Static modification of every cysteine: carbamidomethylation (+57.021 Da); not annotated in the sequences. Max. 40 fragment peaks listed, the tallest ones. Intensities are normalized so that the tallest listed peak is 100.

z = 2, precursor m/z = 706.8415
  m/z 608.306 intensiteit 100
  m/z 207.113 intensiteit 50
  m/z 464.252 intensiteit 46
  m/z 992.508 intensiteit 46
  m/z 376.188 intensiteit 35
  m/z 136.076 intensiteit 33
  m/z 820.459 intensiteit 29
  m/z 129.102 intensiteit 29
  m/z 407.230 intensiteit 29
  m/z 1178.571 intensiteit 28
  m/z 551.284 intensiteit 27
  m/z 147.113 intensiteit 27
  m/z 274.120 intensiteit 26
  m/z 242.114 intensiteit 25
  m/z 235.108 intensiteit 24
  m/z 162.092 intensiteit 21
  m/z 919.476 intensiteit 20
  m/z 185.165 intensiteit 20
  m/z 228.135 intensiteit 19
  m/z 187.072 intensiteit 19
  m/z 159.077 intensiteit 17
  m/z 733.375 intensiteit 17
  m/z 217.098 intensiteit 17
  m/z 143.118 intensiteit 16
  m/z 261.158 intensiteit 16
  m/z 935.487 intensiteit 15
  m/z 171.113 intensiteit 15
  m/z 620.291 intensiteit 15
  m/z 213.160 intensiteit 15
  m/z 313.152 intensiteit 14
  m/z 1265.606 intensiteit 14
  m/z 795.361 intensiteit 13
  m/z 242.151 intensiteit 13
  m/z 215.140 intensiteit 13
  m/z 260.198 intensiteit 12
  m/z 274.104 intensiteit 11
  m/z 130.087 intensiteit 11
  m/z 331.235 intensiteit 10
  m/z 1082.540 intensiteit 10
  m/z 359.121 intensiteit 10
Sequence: FSGEGDIVGSGPYK [99%]
Formula: C63H93N15O22 | Calculated mass: 1411.6620 Da | Mass error: +4.6 ppm | Matched intensity: 72% | Source protein: ABC transporter, substrate-binding protein, family 5 (HMPREF0397_0770, D5RC35) | Location: 187-200
Peak labels:
129.102	y1-H2O+
130.087	y1-NH3+
136.076	imm. Y
147.113	y1+
159.077	int GE-CO
185.165	int IV-CO
187.072	int GE
207.113	a2+
213.160	int IV
217.098	b2-H2O+
235.108	b2+
242.114	int SGP
274.104	int SGE
274.120	b3-H2O+
359.121	int GEGD
407.230	y3+
464.252	y4+
551.284	y5+
608.306	y6+
820.459	y8+
935.487	y9+
992.508	y10+
1178.571	y12+
1265.606	y13+

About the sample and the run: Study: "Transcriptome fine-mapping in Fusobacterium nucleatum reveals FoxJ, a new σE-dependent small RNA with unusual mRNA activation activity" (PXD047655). In terms of species, the sample is from Fusobacterium nucleatum subsp. nucleatum ATCC 23726. The sample: strain: ATCC 23726; material: cells; genome: NZ_CP028109.1. The sample was digested using trypsin. Setup: Orbitrap Fusion, HCD.